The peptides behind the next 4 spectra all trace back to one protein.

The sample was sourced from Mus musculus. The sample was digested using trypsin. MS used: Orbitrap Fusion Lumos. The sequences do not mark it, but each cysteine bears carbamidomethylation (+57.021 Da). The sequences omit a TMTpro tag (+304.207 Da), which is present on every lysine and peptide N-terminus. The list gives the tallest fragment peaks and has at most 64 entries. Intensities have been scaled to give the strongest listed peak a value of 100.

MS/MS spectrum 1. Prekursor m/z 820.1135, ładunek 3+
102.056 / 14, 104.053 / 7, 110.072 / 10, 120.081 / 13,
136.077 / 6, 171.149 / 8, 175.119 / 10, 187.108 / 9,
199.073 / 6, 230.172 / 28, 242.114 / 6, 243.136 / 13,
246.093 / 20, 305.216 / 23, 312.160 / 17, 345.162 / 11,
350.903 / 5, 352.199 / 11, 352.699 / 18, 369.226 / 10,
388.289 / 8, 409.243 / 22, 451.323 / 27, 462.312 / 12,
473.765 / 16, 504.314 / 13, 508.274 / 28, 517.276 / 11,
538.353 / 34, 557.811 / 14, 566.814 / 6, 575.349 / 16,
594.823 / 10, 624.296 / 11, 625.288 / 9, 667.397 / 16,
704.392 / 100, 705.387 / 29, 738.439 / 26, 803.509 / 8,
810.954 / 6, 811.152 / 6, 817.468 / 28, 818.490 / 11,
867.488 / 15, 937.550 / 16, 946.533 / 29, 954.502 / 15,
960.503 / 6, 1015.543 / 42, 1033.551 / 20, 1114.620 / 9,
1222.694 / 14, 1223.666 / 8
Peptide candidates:
1) AQAELESVSTALSEAESK	99%
Annotated peaks: E immonium at 102.056, internal-SV at 187.108, internal-EL at 243.136, tag ion at 305.216, y1 at 451.323, b2 at 504.314, y2 at 538.353, b3 at 575.349, y3 at 667.397, b4 at 704.392, y4 at 738.439, b5 at 817.468, y5 at 867.488, b6 at 946.533, y6 at 954.502, b7-H2O at 1015.543, b7 at 1033.551, b8-H2O at 1114.620

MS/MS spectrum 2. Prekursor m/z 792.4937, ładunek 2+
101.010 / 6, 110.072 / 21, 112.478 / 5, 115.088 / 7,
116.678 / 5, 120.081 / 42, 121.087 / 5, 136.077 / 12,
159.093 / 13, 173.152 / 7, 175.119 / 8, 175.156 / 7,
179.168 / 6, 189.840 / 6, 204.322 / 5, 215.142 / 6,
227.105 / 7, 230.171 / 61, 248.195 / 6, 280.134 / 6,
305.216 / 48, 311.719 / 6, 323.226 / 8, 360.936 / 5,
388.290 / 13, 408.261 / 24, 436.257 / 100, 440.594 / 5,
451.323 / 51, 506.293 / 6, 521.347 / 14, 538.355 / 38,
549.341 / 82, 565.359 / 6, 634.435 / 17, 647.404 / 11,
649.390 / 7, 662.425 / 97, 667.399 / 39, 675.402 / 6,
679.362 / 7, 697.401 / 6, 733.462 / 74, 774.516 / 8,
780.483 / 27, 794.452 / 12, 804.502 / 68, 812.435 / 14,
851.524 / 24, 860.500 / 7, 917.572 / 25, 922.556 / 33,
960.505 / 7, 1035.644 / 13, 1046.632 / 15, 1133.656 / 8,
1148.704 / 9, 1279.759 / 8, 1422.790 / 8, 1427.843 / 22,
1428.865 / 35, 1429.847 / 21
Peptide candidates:
1) MLIAALESK	99%
Annotated peaks: tag ion at 305.216, a1 at 408.261, b1 at 436.257, y1 at 451.323, a2 at 521.347, y2 at 538.355, b2 at 549.341, a3 at 634.435, y3-H2O at 649.390, b3 at 662.425, y3 at 667.399, b4 at 733.462, y4 at 780.483, b5 at 804.502, y5 at 851.524, y6 at 922.556, y7 at 1035.644, b7 at 1046.632, b8 at 1133.656

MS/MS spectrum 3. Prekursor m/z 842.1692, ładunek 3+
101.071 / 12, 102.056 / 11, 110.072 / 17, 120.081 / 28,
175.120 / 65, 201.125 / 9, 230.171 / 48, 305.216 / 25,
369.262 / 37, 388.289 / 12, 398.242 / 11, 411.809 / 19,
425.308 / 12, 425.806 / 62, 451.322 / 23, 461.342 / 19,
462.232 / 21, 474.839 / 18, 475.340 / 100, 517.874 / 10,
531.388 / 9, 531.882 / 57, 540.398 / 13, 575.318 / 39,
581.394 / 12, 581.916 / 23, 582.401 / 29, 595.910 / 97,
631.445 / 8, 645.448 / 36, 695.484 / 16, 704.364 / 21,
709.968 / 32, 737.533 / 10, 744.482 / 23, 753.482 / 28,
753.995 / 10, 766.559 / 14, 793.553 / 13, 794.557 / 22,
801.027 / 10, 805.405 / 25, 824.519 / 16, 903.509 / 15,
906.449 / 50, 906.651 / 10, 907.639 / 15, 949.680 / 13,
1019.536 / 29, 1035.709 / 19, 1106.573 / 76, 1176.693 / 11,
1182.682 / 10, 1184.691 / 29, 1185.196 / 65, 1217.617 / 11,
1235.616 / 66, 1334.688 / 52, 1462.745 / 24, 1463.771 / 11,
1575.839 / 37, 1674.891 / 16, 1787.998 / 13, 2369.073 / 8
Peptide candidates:
1) KLVLQVESLTTELSAER	99%
Annotated peaks: Q immonium at 101.071, E immonium at 102.056, y1 at 175.120, internal-SL at 201.125, tag ion at 305.216, b1++ at 369.262, b2++ at 425.806, y4 at 462.232, b3++ at 475.340, b4++ at 531.882, y5 at 575.318, b5++ at 595.910, b6++ at 645.448, y6 at 704.364, b7++ at 709.968, b8-H2O++ at 744.482, b8++ at 753.482, b9-H2O++ at 801.027, y7 at 805.405, y8 at 906.449, b3 at 949.680, y9 at 1019.536, y10 at 1106.573, y11-H2O at 1217.617, y11 at 1235.616, y12 at 1334.688, y13 at 1462.745, y14 at 1575.839, y15 at 1674.891, y16 at 1787.998

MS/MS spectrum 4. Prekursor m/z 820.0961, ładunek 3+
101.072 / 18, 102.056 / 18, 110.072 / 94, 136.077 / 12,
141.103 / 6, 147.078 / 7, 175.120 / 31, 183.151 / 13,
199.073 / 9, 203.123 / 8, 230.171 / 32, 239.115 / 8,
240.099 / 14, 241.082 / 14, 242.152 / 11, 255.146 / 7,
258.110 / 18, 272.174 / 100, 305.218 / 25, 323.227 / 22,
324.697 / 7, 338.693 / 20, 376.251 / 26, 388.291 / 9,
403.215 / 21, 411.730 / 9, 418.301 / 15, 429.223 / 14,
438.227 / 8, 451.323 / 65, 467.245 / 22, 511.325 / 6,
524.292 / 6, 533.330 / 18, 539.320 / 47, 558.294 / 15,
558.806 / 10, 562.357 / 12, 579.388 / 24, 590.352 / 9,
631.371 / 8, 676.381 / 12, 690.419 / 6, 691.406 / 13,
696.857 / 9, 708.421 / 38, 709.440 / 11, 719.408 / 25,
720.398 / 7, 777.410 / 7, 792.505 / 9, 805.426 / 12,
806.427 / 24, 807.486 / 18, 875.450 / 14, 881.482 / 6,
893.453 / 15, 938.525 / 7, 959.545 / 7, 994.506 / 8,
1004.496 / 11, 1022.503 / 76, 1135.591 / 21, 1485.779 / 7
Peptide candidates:
1) LDGESSELQEQMVEQK	99%
Annotated peaks: Q immonium at 101.072, E immonium at 102.056, tag ion at 305.218, b1 at 418.301, y1 at 451.323, b2 at 533.330, a3 at 562.357, y2 at 579.388, b3 at 590.352, y3-H2O at 690.419, y3-NH3 at 691.406, y3 at 708.421, b4 at 719.408, b5 at 806.427, y4 at 807.486, b6-H2O at 875.450, b6 at 893.453, y5 at 938.525, a7 at 994.506, b7-H2O at 1004.496, b7 at 1022.503, b8 at 1135.591

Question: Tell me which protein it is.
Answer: Myosin-14 (Myh14, Q6URW6).